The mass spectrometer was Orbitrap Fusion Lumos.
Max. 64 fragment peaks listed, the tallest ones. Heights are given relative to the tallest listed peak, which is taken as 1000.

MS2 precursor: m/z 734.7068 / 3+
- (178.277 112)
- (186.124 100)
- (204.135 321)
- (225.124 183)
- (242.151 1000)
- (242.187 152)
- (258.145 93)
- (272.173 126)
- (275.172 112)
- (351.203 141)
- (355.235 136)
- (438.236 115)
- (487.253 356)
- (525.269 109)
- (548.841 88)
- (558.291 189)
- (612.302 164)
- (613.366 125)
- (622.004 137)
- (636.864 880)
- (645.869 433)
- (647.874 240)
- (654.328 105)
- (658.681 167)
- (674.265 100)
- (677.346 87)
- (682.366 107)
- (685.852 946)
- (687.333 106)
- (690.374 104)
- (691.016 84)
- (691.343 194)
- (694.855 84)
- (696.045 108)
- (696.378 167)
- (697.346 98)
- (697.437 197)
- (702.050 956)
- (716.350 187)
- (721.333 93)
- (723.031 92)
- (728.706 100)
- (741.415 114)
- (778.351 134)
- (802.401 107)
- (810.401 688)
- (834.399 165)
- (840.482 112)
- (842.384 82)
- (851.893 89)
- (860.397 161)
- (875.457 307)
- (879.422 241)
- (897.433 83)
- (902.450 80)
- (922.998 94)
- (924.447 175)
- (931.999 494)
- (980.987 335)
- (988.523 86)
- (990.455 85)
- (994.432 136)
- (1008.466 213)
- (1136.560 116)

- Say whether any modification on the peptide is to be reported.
  Yes. To report: phosphorylation on S11.

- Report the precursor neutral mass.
  2201.099 Da, calculated as (m/z − 1.00728) × 3.

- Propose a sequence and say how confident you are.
  1) LQLKEEVKKES[Phospho]PTSSSFGK (high, 99%)

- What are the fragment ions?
  186.124: y(2)-18; 204.135: y(2); 225.124: b(2)-17; 242.151: b(2); 242.187: int. LK; 258.145: int. KE; 351.203: y(3); 355.235: b(3); 438.236: y(4); 525.269: y(5); 548.841: b(9)^2; 612.302: y(6); 613.366: b(10)^2; 647.874: b(11)-98^2; 654.328: y(17)^3; 682.366: y(13)-98^2; 702.050: p-98^3; 728.706: p-18^3; 741.415: b(6); 810.401: y(8); 840.482: b(7); 860.397: y(15)^2; 875.457: y(16)-98^2; 879.422: y(9)-98; 924.447: y(16)^2; 931.999: y(17)-98^2; 980.987: y(17)^2; 1008.466: y(10)-98; 1136.560: y(11)-98